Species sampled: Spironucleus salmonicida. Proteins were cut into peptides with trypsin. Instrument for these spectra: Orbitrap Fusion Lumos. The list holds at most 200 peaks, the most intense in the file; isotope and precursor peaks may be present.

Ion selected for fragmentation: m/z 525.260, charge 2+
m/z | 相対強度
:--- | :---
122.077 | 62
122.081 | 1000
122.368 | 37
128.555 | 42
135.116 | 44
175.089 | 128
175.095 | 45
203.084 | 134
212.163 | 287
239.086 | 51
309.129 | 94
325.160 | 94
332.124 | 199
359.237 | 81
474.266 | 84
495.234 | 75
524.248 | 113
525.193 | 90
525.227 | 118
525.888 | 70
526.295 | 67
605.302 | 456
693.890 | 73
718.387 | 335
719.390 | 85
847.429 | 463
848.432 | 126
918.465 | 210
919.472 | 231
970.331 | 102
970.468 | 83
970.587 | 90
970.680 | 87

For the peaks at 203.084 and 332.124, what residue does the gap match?
Measured gap 129.040 versus residue mass 129.043: a match to glutamate (E).

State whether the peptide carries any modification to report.
None to report.

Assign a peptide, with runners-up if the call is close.
MAELMDLAR
Conf.: 0.99

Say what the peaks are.
y(7) 847.429; y(5) 605.302; y(6) 718.387; y(8) 13C 919.472; y(8) 918.465; b(3) 332.124; b(2) 203.084; a(2) 175.089; y(7) 13C 848.432; y(6) 13C 719.390; y(4) 474.266; y(3) 359.237

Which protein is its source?
Flagellar outer dynein arm-docking complex protein (SS50377_19062, V6LAU6), residues 187 to 195.